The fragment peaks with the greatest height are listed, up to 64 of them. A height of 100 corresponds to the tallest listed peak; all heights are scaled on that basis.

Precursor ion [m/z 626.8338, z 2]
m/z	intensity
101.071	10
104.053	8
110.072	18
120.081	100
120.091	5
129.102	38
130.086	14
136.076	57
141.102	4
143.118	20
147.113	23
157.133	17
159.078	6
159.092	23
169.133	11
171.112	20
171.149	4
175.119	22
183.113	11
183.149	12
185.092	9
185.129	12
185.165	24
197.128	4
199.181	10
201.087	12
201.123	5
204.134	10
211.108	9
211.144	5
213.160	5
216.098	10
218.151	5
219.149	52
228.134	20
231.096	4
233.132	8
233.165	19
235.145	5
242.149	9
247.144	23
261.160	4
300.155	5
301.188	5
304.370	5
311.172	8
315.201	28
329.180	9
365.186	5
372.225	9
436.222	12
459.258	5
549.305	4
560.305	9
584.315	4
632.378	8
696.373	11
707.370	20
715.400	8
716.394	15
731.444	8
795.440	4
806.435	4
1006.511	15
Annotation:
147.113 y1
218.151 y2
365.186 y3
436.222 y4
549.305 y5
696.373 y6
795.440 y7
228.134 b2
329.180 b3
129.102 y1-H2O
130.086 y1-NH3
201.123 y2-NH3
372.225 y4-CH4SO
632.378 y6-CH4SO
731.444 y7-CH4SO
211.108 b2-NH3
311.172 b3-H2O
301.188 a3
104.053 immonium M
120.081 immonium F
Leading candidate: INTEVFIAM[Oxidation]AK, probability 99%
PTMs: oxidation on M9; Molecular formula: C56H93N13O17S; Calculated mass: 1251.6533 Da; Explained intensity: 34%; Cleavages seen: 9 of 10; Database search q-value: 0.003; Protein match: Amine oxidase (PCOR1329_LOCUS6237, A0ABN9PY27)

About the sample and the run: Sample source (organism): Prorocentrum donghaiense. Experimental condition: material: cells (field phytoplankton); setting: coastal sea, dinoflagellate bloom area; extract: tryptic peptides, high-pH reversed-phase fraction. Enzyme: trypsin. MS instrument: Q Exactive HF | fragmentation: HCD.